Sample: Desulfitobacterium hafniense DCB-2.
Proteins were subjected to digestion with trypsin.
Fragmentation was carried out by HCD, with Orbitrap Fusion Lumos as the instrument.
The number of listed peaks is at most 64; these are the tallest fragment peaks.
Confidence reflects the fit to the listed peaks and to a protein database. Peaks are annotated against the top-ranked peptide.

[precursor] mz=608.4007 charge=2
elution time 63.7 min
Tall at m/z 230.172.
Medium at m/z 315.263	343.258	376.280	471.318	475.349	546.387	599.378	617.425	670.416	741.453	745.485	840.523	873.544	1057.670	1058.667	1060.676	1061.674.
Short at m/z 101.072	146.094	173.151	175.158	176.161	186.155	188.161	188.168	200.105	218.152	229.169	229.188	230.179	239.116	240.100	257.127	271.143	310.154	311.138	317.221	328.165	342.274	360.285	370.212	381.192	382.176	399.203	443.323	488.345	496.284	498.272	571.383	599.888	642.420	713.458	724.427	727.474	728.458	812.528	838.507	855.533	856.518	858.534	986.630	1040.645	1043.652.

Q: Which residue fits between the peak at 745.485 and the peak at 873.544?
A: The two peaks differ by 128.059; this matches glutamine (Q), residue mass 128.059.

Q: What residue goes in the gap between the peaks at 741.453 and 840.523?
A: The gap amounts to 99.070; the matching residue is valine (V) at residue mass 99.068.

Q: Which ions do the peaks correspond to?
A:
376.280	y1+
475.349	y2+
546.387	y3+
617.425	y4+
745.485	y5+
873.544	y6+
343.258	b1+
471.318	b2+
599.378	b3+
670.416	b4+
741.453	b5+
840.523	b6+
728.458	y5-NH3+
856.518	y6-NH3+
724.427	b5-NH3+
315.263	a1+
443.323	a2+
571.383	a3+
642.420	a4+
713.458	a5+
812.528	a6+
599.888	parent-NH3++
200.105	internal QA
257.127	internal QQ
271.143	internal QAA
328.165	internal QQA
370.212	internal QAAV
399.203	internal QQAA
101.072	immonium Q
230.172	whole tag

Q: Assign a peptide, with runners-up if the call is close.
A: [TMT6plex]-IQQAAVK[TMT6plex] - 99%